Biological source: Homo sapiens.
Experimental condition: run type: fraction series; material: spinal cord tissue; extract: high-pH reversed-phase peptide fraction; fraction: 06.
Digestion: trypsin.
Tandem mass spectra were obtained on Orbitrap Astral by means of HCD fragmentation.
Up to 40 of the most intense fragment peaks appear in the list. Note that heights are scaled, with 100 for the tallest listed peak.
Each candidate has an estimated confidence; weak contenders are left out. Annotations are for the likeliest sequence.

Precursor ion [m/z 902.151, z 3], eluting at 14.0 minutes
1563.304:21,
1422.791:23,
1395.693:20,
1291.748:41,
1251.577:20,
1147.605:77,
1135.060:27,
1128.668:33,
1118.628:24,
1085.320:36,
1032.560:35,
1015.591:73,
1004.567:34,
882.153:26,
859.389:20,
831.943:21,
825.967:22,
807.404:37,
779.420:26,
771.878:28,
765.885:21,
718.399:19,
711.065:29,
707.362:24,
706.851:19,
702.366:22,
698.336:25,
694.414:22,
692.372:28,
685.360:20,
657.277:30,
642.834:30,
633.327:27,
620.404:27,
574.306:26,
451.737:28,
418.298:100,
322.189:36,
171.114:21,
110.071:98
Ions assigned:
- 110.071: imm. H
- 171.114: internal LG
- 322.189: y2
- 418.298: b1
- 642.834: b9++
- 692.372: y6
- 698.336: b10-H2O++
- 707.362: b10++
- 718.399: b4
- 779.420: y13++
- 1004.567: a7
- 1015.591: y9
- 1032.560: b7
- 1128.668: y10
- 1135.060: y20-H2O++
- 1147.605: b8
- 1291.748: y11
- 1395.693: b10-H2O
Best match: [TMTpro]-IANDNSLN[Deamidated]HEYLPILGLAEFR - medium / [TMTpro]-IANDNSLNHEYLPILGLAEFR as its M+1 isotope - very low / [TMTpro]-IANDN[Deamidated]SLNHEYLPILGLAEFR - very low
Taxon: Homo sapiens
Measured neutral mass: 2703.431 Da